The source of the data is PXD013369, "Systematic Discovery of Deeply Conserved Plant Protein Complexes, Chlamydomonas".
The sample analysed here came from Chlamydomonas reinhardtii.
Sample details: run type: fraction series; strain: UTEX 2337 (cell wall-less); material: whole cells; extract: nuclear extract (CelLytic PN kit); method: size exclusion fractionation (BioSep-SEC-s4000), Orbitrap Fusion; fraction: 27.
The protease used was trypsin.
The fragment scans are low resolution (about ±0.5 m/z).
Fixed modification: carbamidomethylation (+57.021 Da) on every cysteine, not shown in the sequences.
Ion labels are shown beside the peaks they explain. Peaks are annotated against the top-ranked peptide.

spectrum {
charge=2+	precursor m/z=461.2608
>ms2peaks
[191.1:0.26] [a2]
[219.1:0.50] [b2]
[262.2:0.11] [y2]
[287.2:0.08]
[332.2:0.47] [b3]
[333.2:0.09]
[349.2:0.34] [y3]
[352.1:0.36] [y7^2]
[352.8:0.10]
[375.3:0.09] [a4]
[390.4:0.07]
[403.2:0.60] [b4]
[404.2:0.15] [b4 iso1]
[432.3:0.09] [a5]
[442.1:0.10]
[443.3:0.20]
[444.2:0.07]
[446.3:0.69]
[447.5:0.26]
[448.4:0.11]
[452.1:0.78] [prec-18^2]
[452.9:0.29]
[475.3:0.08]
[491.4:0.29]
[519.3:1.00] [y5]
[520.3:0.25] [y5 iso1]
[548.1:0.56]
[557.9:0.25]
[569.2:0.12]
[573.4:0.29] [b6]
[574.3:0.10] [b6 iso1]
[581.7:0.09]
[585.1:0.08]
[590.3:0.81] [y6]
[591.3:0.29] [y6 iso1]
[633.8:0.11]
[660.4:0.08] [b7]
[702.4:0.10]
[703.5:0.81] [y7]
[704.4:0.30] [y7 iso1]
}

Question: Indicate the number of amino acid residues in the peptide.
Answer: Length: 9 residues.

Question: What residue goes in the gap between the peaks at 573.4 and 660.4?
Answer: That is a gap of 87.0, so it matches serine (S) (residue mass 87.0).

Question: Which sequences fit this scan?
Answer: AFLAGLSSR [confident, 99%]

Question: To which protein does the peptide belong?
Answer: Splicing factor 3A subunit 1 (CHLRE_06g307450v5, A0A2K3DRF1), residues 197 to 205.

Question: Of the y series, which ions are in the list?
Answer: y2, y3, y5, y6 and y7.

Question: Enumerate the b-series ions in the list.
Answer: b2, b3, b4, b6 and b7.

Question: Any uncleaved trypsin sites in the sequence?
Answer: No missed sites.